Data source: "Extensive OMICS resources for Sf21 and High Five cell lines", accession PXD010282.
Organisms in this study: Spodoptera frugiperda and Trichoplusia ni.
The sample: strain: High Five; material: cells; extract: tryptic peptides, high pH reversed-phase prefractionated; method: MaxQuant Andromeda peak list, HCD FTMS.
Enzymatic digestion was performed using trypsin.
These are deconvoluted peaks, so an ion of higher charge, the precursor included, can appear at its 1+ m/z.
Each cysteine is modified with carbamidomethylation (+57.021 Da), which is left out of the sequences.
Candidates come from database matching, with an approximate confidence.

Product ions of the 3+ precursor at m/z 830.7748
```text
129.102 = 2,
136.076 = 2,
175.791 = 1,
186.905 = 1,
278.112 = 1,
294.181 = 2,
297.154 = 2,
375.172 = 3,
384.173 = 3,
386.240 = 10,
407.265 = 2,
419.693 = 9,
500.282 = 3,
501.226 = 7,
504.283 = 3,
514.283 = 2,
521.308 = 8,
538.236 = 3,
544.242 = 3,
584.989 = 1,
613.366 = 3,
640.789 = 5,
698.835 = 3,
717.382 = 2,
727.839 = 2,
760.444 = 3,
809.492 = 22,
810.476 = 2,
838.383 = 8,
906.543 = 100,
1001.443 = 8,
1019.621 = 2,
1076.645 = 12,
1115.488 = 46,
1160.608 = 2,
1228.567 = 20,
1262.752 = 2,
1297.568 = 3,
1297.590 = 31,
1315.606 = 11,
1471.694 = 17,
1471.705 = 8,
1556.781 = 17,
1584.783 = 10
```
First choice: DRHEQTAYNLSVGLPPVLNPAAK
How sure: 99%
Other possibilities: n/a
Modified residues: none; Elemental formula: C110H176N32O34; Theoretical neutral mass: 2489.3027 Da; Intensity explained: 91%; Bonds covered: 14 of 22; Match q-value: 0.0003; Protein's organism: Trichoplusia ni; Neutral mass: 2489.303 Da; Order not shown by the fragments: D1-E4, Q5-T6, P16-V17, P20-K23
Peaks accounted for:
906.54  y9
1115.49  b9
1297.59  b11-H2O
809.49  y8
1228.57  b10
1556.78  a14
1471.69  b13
1076.65  y11
1315.61  b11
1584.78  b14
386.24  y4
419.69  b7(2+)
1001.44  b8
838.38  b7
521.31  internal-PPVLN
501.23  b8(2+)
500.28  y5
613.37  y6
698.84  b12-H2O(2+)
384.17  b6(2+)
375.17  b6-H2O(2+)
538.24  b4
727.84  b13-NH3(2+)
294.18  internal-PPV
407.27  internal-LPPV
136.08  Y immonium
1019.62  y10
1262.75  y13
129.10  y1-H2O
278.11  internal-YN